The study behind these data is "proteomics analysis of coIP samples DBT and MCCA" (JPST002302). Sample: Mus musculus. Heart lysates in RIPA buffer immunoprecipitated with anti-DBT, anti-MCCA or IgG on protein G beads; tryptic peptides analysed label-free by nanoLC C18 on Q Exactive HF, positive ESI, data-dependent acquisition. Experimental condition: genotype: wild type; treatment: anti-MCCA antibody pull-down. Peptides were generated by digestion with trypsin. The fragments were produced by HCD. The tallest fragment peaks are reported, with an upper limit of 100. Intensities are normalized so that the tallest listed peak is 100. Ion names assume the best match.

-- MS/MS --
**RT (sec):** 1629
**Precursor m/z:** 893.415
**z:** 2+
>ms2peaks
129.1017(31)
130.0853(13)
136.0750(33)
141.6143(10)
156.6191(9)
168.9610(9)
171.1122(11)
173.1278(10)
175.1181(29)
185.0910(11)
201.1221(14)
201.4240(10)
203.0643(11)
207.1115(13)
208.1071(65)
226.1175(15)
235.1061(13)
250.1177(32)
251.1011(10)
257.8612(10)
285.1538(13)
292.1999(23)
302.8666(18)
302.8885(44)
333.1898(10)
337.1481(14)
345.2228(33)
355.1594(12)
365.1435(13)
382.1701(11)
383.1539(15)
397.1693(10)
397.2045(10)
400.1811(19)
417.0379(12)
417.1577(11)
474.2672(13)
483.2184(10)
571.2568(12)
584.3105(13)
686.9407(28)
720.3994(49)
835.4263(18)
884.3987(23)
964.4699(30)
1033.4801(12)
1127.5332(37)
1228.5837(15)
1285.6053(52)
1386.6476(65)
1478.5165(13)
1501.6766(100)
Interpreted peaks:
136.0750  immonium Y
171.1122  int GL
175.1181  y1
285.1538  b2
345.2228  y3
382.1701  b3-H2O
383.1539  b3-NH3
400.1811  b3
474.2672  y4
483.2184  b4-H2O
720.3994  y6
835.4263  y7
964.4699  y8
1127.5332  y9
1228.5837  y10
1285.6053  y11
1386.6476  y12
1501.6766  y13
Ranked matches:
1. NK[Acetyl]DTGTYEDFVEGLR (possible)
2. [Acetyl]-NKDTGTYEDFVEGLR (possible)
The site of the modification is ambiguous.
Species: Mus musculus